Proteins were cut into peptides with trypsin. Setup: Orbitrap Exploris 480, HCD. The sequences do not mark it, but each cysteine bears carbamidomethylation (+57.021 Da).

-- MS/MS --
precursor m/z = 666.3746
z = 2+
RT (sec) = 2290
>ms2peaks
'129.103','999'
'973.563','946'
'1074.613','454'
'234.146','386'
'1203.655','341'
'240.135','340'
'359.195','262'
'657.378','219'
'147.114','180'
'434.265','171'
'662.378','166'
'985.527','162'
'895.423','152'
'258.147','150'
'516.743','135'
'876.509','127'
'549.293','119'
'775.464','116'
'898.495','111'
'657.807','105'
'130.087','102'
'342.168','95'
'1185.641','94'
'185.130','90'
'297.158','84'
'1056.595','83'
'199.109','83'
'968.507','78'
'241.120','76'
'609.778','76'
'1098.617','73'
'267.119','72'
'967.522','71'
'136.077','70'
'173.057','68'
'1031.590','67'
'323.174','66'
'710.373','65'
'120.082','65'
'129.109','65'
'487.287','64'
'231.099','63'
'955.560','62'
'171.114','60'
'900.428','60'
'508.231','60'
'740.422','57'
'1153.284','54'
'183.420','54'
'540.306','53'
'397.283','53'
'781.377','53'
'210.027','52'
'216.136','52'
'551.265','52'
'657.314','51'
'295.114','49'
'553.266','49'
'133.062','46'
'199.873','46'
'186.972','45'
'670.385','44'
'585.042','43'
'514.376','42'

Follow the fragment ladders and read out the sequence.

A neutral mass of 1330.735 Da follows from the precursor at m/z 666.3746 with charge 2+.

Series: y; read from: C-terminus; start: water plus a proton (19.018):
y1 147.114: +128.096 = K
y2 234.146: +87.032 = S
y4 434.265: +200.119 = a gap consistent with L/I + S, or T + V
y5 549.293: +115.028 = D
y6 662.378: +113.085 = L/I
y7 775.464: +113.086 = L/I
y8 876.509: +101.045 = T
y9 973.563: +97.054 = P
y10 1074.613: +101.050 = T
y11 1203.655: +129.042 = E
Mass difference, last y ion to MH+: 128.09 = K

In the b series, reading runs from the N-terminus and begins at a proton (1.007):
b2 258.147: +257.140 = a gap consistent with E + K, or R + T
b3 359.195: +101.048 = T
b 670.385: +311.190 = a gap (residues unknown)
b 898.495: +228.110 = a gap consistent with D + L/I, or E + V, or M + P
b 985.527: +87.032 = S
b 1098.617: +113.090 = L/I
b 1185.641: +87.024 = S
The whole peptide (MH+ - H2O) lies 128.09 above the last b ion, matching K

The peptide in the match is KETPTLLDSISK, at 1330.734 Da by calculation. The mass differences alone cannot distinguish L from I.

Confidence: firm
Peak assignments: 129.103: y(1)-H2O+, 130.087: y(1)-NH3+, 147.114: y(1)+, 171.114: internal-TP-CO, 199.109: internal-TP, 216.136: y(2)-H2O+, 231.099: internal-ET, 234.146: y(2)+, 240.135: b(2)-H2O+, 241.120: b(2)-NH3+, 258.147: b(2)+, 323.174: y(6)-NH3++, 342.168: b(3)-NH3+, 359.195: b(3)+, 434.265: y(4)+, 487.287: y(9)++, 540.306: internal-PTLLD, 549.293: y(5)+, 657.378: precursor-H2O++, 662.378: y(6)+, 670.385: b(6)+, 775.464: y(7)+, 876.509: y(8)+, 898.495: b(8)+, 955.560: y(9)-H2O+, 967.522: b(9)-H2O+, 968.507: b(9)-NH3+, 973.563: y(9)+, 985.527: b(9)+, 1056.595: y(10)-H2O+, 1074.613: y(10)+, 1098.617: b(10)+, 1185.641: b(11)+, 1203.655: y(11)+